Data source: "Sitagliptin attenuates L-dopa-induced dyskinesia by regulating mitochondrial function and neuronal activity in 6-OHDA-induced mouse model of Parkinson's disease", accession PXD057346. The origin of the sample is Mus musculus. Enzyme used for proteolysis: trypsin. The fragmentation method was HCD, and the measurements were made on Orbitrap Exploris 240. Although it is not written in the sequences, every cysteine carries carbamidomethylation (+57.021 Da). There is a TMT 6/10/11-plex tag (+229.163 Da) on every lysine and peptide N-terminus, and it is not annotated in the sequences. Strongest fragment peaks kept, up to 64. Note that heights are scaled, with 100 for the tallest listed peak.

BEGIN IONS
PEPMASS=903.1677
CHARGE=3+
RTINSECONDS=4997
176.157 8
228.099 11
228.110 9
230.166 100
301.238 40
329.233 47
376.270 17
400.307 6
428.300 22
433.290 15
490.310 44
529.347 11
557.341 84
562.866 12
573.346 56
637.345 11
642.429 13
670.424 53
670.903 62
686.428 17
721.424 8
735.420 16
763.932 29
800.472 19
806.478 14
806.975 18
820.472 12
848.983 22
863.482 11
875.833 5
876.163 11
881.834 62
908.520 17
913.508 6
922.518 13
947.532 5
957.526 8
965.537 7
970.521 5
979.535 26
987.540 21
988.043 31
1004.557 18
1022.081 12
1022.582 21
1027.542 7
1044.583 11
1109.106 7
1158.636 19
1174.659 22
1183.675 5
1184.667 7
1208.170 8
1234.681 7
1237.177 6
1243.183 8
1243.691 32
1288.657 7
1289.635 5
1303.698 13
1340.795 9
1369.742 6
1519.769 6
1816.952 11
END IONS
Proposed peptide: VVELPKTDEGLGFNIM[Oxidation]GGK (near certain, 99%)
Molecular formula: C113[13C]12H206N25[15N]3O35S | Monoisotopic mass: 2706.5235 Da | Protein match: Protein lin-7 homolog B (Lin7b, O88951) | Observed mass: 2706.481 Da | Residues whose order the peaks leave open: P5-K6, T7-D8
What each peak is:
ion	m/z
cleaved tag	230.17
b3	557.34
b8^2+	670.90
parent-CH4SO^3+	881.83
y4-CH4SO	573.35
b4	670.42
b1	329.23
y3	490.31
a1	301.24
b10^2+	763.93
b14^2+	979.54
b12^2+	848.98
b2	428.30
y10-CH4SO	1174.66
y6-CH4SO	800.47
y8-CH4SO	1004.56
y1	376.27
y5-CH4SO	686.43
b9^2+	735.42
y2	433.29
y11-CH4SO	1303.70
a4	642.43
b13^2+	922.52
b6^2+	562.87
b11^2+	820.47
a3	529.35
y4	637.35
b8	1340.80
a2	400.31
b13-H2O^2+	913.51
y13-CH4SO	1519.77
y7-CH4SO	947.53